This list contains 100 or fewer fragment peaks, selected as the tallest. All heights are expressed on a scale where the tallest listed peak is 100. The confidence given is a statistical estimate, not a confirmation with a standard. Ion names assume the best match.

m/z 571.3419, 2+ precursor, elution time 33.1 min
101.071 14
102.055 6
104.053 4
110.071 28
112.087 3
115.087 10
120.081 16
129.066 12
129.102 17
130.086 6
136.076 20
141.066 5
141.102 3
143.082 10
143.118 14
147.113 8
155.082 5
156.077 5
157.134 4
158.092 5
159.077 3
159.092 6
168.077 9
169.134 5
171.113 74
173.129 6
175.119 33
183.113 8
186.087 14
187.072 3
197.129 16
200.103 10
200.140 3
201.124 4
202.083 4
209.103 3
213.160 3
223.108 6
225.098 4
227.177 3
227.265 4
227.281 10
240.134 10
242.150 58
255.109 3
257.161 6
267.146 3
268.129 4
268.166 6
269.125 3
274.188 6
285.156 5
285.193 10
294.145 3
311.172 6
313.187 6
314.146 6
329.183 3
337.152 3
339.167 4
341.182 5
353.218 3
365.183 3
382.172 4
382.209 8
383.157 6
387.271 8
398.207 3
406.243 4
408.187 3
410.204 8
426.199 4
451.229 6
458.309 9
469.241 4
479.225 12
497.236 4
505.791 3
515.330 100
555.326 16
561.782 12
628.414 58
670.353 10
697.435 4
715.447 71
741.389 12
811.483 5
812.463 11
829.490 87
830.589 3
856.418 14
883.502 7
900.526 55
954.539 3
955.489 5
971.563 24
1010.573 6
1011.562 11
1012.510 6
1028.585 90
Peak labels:
y1+: 175.119
y2+: 274.188
y3+: 387.271
y4+: 458.309
y5+: 515.330
y6+: 628.414
y7+: 715.447
y8+: 829.490
y9+: 900.526
y10+: 971.563
y11+: 1028.585
b2+: 171.113
b3+: 242.150
b4+: 313.187
y1-NH3+: 158.092
y2-NH3+: 257.161
y7-H2O+: 697.435
y8-H2O+: 811.483
y8-NH3+: 812.463
y8-H2O++: 406.243
y9-NH3+: 883.502
y10-NH3+: 954.539
y11-H2O+: 1010.573
y11-NH3+: 1011.562
y11-H2O++: 505.791
b5-NH3+: 410.204
b6-NH3+: 497.236
a2+: 143.118
a4+: 285.193
internal-GA-CO: 101.071
internal-AA-CO: 115.087
internal-GA: 129.066
internal-AA: 143.082
internal-SL-CO: 173.129
internal-SL-H2O: 183.113
internal-AN: 186.087
internal-GAA: 200.103
internal-SL: 201.124
internal-NS: 202.083
internal-IV: 213.160
internal-GAAN: 314.146
internal-SLGA: 329.183
immonium R-NH3: 112.087
Interpretation: IGAANSLGAIVR (prob. 99%)
Monoisotopic mass: 1140.6615 Da; Mass error: +6.8 ppm; Matched intensity: 70%; Bond coverage: 11 of 11; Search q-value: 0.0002; Observed mass: 1140.669 Da; Order not fixed by the main ion series: none

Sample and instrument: Protease: trypsin. Acquired with HCD fragmentation.